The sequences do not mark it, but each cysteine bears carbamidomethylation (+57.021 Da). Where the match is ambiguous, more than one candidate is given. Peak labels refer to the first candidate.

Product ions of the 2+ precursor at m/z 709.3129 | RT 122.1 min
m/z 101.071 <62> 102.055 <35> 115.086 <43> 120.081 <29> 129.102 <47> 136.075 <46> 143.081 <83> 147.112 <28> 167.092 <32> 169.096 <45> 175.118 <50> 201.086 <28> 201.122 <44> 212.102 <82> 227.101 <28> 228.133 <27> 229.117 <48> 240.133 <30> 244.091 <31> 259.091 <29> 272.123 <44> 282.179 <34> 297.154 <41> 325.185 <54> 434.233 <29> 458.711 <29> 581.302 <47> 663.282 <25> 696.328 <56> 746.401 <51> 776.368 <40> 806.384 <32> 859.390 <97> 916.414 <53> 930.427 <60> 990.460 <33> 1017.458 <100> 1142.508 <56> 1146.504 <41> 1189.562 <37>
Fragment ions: y1 at 175.118, y4 at 434.233, y5 at 581.302, y6 at 696.328, y7 at 859.390, y8 at 930.427, y9 at 1017.458, y10 at 1146.504, b2 at 143.081, b3 at 272.123, a2 at 115.086, internal AE at 201.086, internal EE at 259.091, imm. E at 102.055, imm. F at 120.081, imm. Y at 136.075
Possible sequences:
1. AAEESAYN[Deamidated]FASTR | 0.99
Theoretical neutral mass: 1416.6157 Da; Error: -3.2 ppm; Precursor neutral mass: 1416.611 Da; Residues whose order the peaks leave open: A10-T12

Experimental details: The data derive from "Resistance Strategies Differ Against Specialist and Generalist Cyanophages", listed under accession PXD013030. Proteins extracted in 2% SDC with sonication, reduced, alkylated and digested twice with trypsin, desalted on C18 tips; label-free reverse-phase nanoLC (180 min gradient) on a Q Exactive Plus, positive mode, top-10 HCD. The sample: organism: Synechococcus; treatment: cyanophage infection. Peptides were generated by digestion with trypsin. Fragmentation by HCD.